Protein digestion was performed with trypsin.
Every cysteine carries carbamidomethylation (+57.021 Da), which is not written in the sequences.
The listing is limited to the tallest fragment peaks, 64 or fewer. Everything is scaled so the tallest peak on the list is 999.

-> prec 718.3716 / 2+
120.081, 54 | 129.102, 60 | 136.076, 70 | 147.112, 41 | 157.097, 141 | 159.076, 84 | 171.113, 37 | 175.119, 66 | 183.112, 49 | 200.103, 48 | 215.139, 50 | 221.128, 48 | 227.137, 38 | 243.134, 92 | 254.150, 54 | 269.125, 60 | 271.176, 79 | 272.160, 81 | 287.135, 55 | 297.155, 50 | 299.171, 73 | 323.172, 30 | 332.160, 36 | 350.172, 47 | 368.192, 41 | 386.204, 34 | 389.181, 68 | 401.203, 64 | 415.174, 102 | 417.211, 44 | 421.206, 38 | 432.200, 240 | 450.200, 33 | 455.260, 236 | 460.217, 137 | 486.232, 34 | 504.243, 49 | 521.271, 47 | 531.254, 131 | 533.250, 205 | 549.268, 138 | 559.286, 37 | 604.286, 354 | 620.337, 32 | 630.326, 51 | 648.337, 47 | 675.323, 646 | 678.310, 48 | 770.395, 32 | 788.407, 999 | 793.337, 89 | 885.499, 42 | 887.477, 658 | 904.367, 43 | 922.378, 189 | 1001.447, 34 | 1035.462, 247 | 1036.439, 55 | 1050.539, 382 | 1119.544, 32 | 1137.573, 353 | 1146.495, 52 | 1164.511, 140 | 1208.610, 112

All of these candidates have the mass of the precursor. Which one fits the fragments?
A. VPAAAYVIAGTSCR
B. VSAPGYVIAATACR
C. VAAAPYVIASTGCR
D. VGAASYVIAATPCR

D, peptide VGAASYVIAATPCR. Ion types: b and y; matched: 2 for A, 1 for B, 2 for C and 15 for D.

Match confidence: high
Interpreted peaks: 129.102 a2; 136.076 Y immonium; 157.097 b2; 159.076 int AS; 175.119 y1; 200.103 int GAA; 271.176 a4; 287.135 int GAAS; 299.171 b4; 332.160 int SYV-H2O; 350.172 int SYV; 368.192 b5-H2O; 386.204 b5; 415.174 y3-NH3; 421.206 int ASYV; 432.200 y3; 521.271 a6; 531.254 b6-H2O; 533.250 y4; 549.268 b6; 604.286 y5; 620.337 a7; 630.326 b7-H2O; 648.337 b7; 675.323 y6; 770.395 y7-H2O; 788.407 y7; 887.477 y8; 1050.539 y9; 1137.573 y10; 1208.610 y11